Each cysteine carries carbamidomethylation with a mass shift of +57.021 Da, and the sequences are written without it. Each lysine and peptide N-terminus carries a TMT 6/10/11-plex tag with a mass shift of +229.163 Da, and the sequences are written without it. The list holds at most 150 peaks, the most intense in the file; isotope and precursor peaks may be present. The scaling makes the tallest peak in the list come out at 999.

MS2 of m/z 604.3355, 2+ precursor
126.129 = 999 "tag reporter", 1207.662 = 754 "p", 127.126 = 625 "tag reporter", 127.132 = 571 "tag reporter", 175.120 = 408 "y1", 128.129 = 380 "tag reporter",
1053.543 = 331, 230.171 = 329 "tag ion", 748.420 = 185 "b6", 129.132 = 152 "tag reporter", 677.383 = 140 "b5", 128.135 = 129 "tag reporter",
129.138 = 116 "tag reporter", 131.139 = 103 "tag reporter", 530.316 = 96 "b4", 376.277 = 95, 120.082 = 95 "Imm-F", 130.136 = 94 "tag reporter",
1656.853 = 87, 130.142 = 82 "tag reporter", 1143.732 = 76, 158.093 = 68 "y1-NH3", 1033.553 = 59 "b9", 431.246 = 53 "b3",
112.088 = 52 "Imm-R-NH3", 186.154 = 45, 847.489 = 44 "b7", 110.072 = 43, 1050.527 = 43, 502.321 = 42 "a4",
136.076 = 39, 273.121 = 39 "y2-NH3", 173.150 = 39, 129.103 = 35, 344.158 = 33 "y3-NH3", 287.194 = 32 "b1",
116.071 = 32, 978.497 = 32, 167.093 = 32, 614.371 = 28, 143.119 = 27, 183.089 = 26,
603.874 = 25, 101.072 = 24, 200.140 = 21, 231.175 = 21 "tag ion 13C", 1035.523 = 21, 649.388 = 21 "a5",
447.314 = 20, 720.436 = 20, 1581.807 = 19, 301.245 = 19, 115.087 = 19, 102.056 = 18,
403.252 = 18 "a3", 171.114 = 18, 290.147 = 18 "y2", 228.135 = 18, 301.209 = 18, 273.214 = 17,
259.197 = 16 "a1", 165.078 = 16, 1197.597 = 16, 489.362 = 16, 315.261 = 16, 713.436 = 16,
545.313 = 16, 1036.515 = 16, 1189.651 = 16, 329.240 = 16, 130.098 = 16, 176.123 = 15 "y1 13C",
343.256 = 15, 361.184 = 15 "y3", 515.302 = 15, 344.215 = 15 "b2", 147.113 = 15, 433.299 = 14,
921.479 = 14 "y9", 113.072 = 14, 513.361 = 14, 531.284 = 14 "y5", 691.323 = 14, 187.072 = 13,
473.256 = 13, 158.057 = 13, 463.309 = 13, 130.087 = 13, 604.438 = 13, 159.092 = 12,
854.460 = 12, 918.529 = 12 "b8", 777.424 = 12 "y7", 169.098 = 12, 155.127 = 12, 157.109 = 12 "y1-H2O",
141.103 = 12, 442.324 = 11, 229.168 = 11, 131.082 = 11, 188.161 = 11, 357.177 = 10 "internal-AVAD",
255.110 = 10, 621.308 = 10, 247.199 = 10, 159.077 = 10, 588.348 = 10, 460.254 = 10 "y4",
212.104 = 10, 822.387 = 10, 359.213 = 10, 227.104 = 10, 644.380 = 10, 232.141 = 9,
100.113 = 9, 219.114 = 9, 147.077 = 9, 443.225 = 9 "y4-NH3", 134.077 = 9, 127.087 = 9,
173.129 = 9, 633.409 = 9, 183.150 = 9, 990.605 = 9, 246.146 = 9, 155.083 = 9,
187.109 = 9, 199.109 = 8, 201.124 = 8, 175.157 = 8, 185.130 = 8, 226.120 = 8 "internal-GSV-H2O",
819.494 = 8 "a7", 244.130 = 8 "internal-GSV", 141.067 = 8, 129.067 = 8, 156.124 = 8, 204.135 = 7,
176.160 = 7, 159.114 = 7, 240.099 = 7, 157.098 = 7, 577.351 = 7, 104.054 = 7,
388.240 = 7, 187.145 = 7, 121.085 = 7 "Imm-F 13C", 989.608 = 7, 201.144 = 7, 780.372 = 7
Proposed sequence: GGSVFAVADR
Estimated probability: 0.99
Mods: only the fixed ones
Elemental formula: C50[13C]4H87N14[15N]O16
Calculated monoisotopic mass: 1206.6560 Da
Precursor error: +0.4 ppm
Backbone bonds with an ion: 9 of 9
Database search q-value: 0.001
Species: Cupriavidus necator
Order not shown by the fragments: none

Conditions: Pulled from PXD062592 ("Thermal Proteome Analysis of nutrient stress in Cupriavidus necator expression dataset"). This one is from Cupriavidus necator H16. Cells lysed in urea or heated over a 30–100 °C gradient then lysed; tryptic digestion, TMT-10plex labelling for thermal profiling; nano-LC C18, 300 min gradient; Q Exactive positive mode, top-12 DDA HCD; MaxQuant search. Sample conditions: strain: H16; material: cells. Digestion enzyme: trypsin. These spectra were measured on Q Exactive. Where isotope peaks gave a fragment's charge, it was converted to its singly charged m/z.